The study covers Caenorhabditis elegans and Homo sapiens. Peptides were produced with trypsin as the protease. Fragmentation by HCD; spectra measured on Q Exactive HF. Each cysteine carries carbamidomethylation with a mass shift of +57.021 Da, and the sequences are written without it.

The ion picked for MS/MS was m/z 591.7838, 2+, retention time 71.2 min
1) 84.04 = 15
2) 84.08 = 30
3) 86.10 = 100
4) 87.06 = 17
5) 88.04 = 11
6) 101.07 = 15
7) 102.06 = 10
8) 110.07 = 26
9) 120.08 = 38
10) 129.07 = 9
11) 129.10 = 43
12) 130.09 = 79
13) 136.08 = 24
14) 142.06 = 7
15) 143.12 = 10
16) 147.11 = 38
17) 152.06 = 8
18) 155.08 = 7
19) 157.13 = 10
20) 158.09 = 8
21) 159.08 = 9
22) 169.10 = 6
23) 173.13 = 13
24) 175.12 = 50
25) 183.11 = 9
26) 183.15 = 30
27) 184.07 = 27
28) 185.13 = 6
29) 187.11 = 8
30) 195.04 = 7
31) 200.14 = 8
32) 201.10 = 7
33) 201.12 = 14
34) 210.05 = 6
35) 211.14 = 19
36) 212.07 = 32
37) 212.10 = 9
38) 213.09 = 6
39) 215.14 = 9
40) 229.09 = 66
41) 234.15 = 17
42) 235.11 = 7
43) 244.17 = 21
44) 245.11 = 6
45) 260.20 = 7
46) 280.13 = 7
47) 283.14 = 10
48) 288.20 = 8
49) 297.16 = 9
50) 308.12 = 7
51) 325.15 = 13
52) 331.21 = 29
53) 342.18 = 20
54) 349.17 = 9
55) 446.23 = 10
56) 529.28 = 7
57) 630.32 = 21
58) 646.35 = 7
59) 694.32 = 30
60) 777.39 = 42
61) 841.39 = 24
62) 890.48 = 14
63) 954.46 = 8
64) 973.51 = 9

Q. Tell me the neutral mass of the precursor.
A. Computed: 1181.553 Da. Method: (m/z − 1.00728) × 2.

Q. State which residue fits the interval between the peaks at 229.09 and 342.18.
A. With a residue mass of 113.08, leucine or isoleucine (L/I) matches the gap of 113.09.

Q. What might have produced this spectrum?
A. NNLFTM[Oxidation]DGVR (0.99)

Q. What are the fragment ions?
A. Imm-L/I (86.10) | a1 (87.06) | Imm-D (88.04) | Imm-F (120.08) | y1-NH3 (158.09) | y1 (175.12) | a2 (201.10) | b2-NH3 (212.07) | b2 (229.09) | b3-NH3 (325.15) | y3 (331.21) | b3 (342.18) | y4 (446.23) | y6-CH4SO (630.32) | y6 (694.32) | y7-CH4SO (777.39) | y7 (841.39) | y8 (954.46)

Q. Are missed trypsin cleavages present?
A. Missed cleavages: none.

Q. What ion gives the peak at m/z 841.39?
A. m/z 841.39: y7, the last 7 residues (FTMDGVR), charge 1+.

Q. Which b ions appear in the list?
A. b2 and b3.

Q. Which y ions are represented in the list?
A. y1, y3, y4, y6, y7 and y8.